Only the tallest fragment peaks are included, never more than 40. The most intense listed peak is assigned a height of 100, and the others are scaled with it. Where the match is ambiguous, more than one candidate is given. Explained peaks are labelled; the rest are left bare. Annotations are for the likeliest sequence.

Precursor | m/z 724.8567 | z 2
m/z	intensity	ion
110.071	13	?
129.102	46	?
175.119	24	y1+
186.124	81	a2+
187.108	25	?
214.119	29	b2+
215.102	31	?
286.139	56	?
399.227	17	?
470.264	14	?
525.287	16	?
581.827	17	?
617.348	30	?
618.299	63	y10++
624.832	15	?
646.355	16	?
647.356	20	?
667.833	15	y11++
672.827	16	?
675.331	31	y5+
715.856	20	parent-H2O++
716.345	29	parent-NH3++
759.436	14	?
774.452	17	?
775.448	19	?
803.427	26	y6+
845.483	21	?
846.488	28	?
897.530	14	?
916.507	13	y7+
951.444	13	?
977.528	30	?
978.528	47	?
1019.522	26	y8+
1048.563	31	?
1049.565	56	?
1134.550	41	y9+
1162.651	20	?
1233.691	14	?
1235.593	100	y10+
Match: NVTDCLKEELER [0.99]
Modifications: none
Monoisotopic mass: 1447.6977 Da
Precursor mass error: +0.8 ppm
Intensity explained: 43%
Backbone bonds with an ion: 8 of 11
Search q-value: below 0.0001
Protein: Sulfate transporter/antisigma-factor antagonist STAS (Amuc_1122, B2UR63)
Position in protein: 160-171
Species: Akkermansia muciniphila

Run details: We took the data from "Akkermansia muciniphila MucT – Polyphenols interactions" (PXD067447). The origin of the sample is Akkermansia muciniphila ATCC BAA-835. The sample: strain: MucT (ATCC BAA-835); material: cells; medium: basal medium; treatment: vehicle control; time: 12 h. Proteolytic enzyme: trypsin. Instrument and fragmentation method: Orbitrap Exploris 480, HCD.